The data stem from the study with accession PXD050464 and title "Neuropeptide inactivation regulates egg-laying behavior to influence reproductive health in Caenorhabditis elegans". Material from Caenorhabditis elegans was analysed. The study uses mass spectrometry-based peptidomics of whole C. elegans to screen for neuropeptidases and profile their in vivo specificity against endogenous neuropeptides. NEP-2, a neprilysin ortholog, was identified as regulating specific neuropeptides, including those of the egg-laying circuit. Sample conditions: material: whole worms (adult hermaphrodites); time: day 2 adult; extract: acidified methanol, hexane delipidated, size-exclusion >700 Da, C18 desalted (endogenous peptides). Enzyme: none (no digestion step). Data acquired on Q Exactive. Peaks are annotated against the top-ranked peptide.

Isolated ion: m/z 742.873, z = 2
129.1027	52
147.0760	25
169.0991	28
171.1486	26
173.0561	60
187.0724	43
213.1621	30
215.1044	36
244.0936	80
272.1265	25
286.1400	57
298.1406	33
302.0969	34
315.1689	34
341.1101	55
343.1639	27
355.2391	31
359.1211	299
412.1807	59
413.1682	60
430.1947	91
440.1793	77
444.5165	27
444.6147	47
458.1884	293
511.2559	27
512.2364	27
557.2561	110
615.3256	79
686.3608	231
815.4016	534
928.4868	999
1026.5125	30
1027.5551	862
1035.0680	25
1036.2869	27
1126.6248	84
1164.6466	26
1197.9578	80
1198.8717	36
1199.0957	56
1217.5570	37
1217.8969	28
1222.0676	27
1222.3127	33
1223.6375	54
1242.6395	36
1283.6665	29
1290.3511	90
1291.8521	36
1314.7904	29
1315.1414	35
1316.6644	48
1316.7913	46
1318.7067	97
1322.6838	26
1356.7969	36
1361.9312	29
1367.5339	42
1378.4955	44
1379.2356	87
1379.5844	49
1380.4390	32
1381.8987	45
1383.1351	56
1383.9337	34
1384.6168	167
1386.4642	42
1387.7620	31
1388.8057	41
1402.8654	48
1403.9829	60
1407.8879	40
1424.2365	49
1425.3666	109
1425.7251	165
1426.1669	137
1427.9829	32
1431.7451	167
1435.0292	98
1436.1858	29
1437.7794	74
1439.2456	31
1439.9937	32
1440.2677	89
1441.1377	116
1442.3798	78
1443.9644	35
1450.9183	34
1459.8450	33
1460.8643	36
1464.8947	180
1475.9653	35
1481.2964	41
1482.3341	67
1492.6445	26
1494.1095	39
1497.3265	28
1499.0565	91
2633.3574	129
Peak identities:
| m/z | ion |
|---|---|
| 315.1689 | y3 |
| 615.3256 | y6 |
| 686.3608 | y7 |
| 815.4016 | y8 |
| 928.4868 | y9 |
| 1027.5551 | y10 |
| 1126.6248 | y11 |
| 173.0561 | b2 |
| 244.0936 | b3 |
| 359.1211 | b4 |
| 458.1884 | b5 |
| 557.2561 | b6 |
| 298.1406 | y3-NH3 |
| 1223.6375 | y12-H2O |
| 341.1101 | b4-H2O |
| 440.1793 | b5-H2O |
| 430.1947 | a5 |
| 187.0724 | internal DA |
| 213.1621 | internal VI |
| 215.1044 | internal DV |
| 286.1400 | internal ADV |
| 302.0969 | internal DAD |
Assignment: GDADVVIEARSGPQA
Match confidence: 0.99
Runners-up: none found
Molecular formula: C61H101N19O24
Calculated monoisotopic mass: 1483.7267 Da
Bond coverage: 9 of 14
Source protein: Neuropeptide-Like Protein (nlp-20, Q94233)
Observed mass: 1483.731 Da
Order not fixed by the main ion series: G1-D2, R10-G12, P13-A15